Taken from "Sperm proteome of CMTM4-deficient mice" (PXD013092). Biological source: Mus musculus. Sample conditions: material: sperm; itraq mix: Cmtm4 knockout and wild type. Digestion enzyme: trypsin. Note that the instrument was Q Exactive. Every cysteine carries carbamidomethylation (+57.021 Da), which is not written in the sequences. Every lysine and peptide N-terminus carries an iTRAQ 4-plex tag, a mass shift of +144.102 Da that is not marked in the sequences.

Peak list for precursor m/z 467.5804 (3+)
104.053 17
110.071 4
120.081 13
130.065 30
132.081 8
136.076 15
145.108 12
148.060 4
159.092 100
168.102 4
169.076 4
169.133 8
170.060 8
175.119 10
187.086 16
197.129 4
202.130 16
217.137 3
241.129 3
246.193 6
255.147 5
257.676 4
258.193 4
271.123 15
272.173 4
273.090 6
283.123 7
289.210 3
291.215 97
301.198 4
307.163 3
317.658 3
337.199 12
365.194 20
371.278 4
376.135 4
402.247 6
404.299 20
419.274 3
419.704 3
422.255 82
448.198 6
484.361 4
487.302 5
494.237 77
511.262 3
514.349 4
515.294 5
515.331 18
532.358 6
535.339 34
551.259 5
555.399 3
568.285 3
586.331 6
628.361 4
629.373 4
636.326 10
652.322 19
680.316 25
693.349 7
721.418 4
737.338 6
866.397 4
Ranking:
1) GYEWWLMK 0.99
Monoisotopic mass: 1399.7202 Da | Precursor error: -0.6 ppm | Intensity explained: 62% | Backbone bonds with an ion: 7 of 7 | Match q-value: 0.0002 | Protein match: Galactocerebrosidase (Galc, P54818) | Position in protein: 128-135 | Organism: Mus musculus | Measured neutral mass: 1399.719 Da
Assignments:
104.053 17 immonium M
110.071 4 n/a
120.081 13 n/a
130.065 30 n/a
132.081 8 n/a
136.076 15 immonium Y
145.108 12 intact tag
148.060 4 n/a
159.092 100 immonium W
168.102 4 n/a
169.076 4 n/a
169.133 8 n/a
170.060 8 n/a
175.119 10 n/a
187.086 16 n/a
197.129 4 n/a
202.130 16 b1
217.137 3 n/a
241.129 3 n/a
246.193 6 n/a
255.147 5 n/a
257.676 4 n/a
258.193 4 n/a
271.123 15 n/a
272.173 4 n/a
273.090 6 n/a
283.123 7 n/a
289.210 3 n/a
291.215 97 y1
301.198 4 n/a
307.163 3 n/a
317.658 3 n/a
337.199 12 a2
365.194 20 b2
371.278 4 n/a
376.135 4 n/a
402.247 6 n/a
404.299 20 n/a
419.274 3 n/a
419.704 3 n/a
422.255 82 y2
448.198 6 n/a
484.361 4 n/a
487.302 5 n/a
494.237 77 b3
511.262 3 n/a
514.349 4 n/a
515.294 5 n/a
515.331 18 n/a
532.358 6 n/a
535.339 34 y3
551.259 5 n/a
555.399 3 n/a
568.285 3 n/a
586.331 6 n/a
628.361 4 n/a
629.373 4 n/a
636.326 10 n/a
652.322 19 a4
680.316 25 b4
693.349 7 n/a
721.418 4 y4
737.338 6 n/a
866.397 4 b5